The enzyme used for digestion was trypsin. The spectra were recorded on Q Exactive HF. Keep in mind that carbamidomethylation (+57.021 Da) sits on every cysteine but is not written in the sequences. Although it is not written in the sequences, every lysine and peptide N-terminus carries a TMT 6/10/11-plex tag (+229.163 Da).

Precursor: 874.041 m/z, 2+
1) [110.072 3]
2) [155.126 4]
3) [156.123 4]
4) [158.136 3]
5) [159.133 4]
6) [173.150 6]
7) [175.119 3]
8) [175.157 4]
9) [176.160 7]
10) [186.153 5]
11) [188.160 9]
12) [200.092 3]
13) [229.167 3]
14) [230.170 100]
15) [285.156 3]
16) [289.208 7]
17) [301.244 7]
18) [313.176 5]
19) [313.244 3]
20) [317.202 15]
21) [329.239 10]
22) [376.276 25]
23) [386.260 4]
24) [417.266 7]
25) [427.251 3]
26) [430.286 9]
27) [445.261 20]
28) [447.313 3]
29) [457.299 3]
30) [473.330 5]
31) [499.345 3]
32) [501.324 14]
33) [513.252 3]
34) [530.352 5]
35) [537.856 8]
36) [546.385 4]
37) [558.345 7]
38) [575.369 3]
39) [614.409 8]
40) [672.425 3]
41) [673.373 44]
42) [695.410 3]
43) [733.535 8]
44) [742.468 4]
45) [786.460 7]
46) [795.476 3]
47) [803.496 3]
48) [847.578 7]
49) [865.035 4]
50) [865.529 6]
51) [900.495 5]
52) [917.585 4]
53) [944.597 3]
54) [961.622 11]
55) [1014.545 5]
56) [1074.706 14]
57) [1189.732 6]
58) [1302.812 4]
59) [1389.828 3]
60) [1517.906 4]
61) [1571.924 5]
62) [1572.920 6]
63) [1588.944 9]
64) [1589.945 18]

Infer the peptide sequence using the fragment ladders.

The precursor sits at m/z 874.041 with charge 2+, so the neutral mass is 1746.067 Da.

y series, read from the C-terminus, starting from water plus a proton (19.018):
y1 376.276: +357.258 = K(+229.16)
y2 733.535: +357.259 = K(+229.16)
y3 847.578: +114.043 = N
y4 961.622: +114.044 = N
y5 1074.706: +113.084 = L/I
y6 1189.732: +115.026 = D
y7 1302.812: +113.080 = L/I
Last y ion to whole peptide (MH+): 444.26 = a gap, perhaps N + T, or Q + S, after taking off the terminal +229.16

Here is the b series, read from the N-terminus and starting from a proton (1.007):
b1 317.202: +316.195 = S with the terminal +229.16
b2 445.261: +128.059 = Q
b3 558.345: +113.084 = L/I
b4 673.373: +115.028 = D
b5 786.460: +113.087 = L/I
b6 900.495: +114.035 = N
b7 1014.545: +114.050 = N
From the last b ion up to MH+ less water: 714.52 = perhaps K(+229.16) + K(+229.16)

Peptide matched to the spectrum: SQLDINNKK, computed mass 1746.061 Da. The masses do not tell L from I, so that choice is not read from the ladders.

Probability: 99%
Ion assignments: 376.276 (y1); 733.535 (y2); 847.578 (y3); 961.622 (y4); 1074.706 (y5); 537.856 (y5^2); 1189.732 (y6); 1302.812 (y7); 317.202 (b1); 445.261 (b2); 558.345 (b3); 673.373 (b4); 786.460 (b5); 900.495 (b6); 1014.545 (b7); 944.597 (y4-17); 427.251 (b2-18); 289.208 (a1); 417.266 (a2); 530.352 (a3); 865.035 (precursor-18^2); 865.529 (precursor-17^2); 230.170 (whole tag)